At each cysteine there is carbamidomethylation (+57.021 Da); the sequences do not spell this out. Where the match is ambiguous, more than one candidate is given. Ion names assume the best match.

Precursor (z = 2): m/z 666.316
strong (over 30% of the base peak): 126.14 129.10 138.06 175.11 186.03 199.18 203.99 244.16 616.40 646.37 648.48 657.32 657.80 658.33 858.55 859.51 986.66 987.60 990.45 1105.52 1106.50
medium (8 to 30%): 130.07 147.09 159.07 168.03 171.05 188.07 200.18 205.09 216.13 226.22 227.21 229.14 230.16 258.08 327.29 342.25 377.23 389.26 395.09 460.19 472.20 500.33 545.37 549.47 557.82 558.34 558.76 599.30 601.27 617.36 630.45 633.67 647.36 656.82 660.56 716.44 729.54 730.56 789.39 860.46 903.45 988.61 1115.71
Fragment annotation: y1 +K = 147.09, y4 +GGQ = 389.26, y5 +C = 549.47, y6 +P = 646.37, y7 +E[Methyl] = 789.39, y8 +N = 903.45, y9 +S = 990.45, y10 +D = 1105.52, b2 +IL = 227.21, b3 +D = 342.25, y1-H2O = 129.10, a2 = 199.18, precursor-H2O^2 = 657.32, y6 13C = 647.36, y10 13C = 1106.50
Proposed peptide: ILDSNE[Methyl]PCGGQK (confidence 0.90)
Modified residues: methylation on E6
Calculated monoisotopic mass: 1330.6187 Da
Protein: Alpha-2-macroglobulin-like protein 1 (A2ML1, A8K2U0)
Precursor neutral mass: 1330.617 Da
Order not fixed by the main ion series: G9-Q11

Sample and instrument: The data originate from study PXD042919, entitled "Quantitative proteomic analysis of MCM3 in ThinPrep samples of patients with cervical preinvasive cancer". The sample was sourced from Homo sapiens. Conditions of this sample: material: cervical cytology cells (ThinPrep liquid-based sample); method: Orbitrap Fusion, DDA. Enzymatic digestion was performed using trypsin. Fragment masses are of low resolution, good to about 0.5 m/z.